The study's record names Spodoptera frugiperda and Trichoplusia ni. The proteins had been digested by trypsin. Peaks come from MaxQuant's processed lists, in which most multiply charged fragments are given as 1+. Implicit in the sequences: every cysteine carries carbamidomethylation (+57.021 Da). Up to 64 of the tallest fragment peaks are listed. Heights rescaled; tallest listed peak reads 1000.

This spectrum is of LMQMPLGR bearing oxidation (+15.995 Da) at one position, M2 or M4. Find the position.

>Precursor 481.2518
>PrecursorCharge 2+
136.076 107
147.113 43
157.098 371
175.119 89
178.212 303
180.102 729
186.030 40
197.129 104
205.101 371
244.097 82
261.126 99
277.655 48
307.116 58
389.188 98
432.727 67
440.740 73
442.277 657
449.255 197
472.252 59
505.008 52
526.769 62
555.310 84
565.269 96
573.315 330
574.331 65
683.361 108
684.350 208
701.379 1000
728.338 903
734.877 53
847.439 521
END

Modification at M2 explains b2 at 261.126, y5 at 573.315 and y6 at 701.379; modification at M4 does not. Modification site M2, peptide LM[Oxidation]QMPLGR.

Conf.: 98%
Fragment assignments: 175.12 (y1); 197.13 (b2-CH4SO); 261.13 (b2); 389.19 (b3); 442.28 (y4); 449.26 (parent-CH4SO²⁺); 472.25 (parent-H2O²⁺); 573.32 (y5); 684.35 (y6-NH3); 701.38 (y6)